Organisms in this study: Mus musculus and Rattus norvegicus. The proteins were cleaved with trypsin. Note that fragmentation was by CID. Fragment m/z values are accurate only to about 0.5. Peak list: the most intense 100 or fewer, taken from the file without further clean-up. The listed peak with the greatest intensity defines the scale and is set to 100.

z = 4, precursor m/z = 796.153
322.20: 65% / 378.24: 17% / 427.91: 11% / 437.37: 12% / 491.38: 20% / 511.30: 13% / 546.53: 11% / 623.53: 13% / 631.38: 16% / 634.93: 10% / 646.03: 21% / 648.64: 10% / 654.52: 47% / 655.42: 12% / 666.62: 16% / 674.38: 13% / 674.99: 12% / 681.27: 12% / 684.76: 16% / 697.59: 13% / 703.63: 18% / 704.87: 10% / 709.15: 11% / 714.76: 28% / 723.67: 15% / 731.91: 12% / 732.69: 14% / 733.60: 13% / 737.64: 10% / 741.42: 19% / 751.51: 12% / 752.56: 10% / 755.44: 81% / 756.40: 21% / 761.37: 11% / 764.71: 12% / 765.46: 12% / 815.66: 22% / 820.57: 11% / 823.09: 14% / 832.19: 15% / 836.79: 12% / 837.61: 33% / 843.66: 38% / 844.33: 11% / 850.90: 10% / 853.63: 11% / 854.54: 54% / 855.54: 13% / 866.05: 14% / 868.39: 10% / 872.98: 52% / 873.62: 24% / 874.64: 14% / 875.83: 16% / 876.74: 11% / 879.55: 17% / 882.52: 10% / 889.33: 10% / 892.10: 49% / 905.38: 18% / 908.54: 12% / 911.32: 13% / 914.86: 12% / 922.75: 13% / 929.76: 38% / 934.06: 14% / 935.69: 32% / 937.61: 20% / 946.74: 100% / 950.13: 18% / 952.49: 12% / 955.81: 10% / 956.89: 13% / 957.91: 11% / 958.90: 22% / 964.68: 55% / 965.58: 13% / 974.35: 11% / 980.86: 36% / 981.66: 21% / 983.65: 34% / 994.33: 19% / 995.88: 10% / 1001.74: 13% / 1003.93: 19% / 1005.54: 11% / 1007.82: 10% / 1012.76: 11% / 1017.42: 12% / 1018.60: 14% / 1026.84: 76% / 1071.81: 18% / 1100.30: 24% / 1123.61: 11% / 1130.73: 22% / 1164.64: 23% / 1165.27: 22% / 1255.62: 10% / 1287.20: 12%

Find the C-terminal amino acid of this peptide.
Residue: lysine (K).

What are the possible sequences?
GEPVSVKPLHSSILGQDFC[Carbamidomethyl]FEVTYLSGSK
Est. probability: 99%
Other possibilities: none found

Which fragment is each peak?
378.24	y4
491.38	y5
654.52	y6
655.42	y6 isotope
666.62	b13 2+
697.59	b7
751.51	b15 2+
755.44	y7
756.40	y7 isotope
815.66	b16 2+
843.66	b23 3+
854.54	y8
855.54	y8 isotope
872.98	b17 2+
935.69	b25 3+
946.74	b18 2+
964.68	b26 3+
983.65	y9
1026.84	b19 2+
1100.30	b20 2+
1130.73	y10
1164.64	b21 2+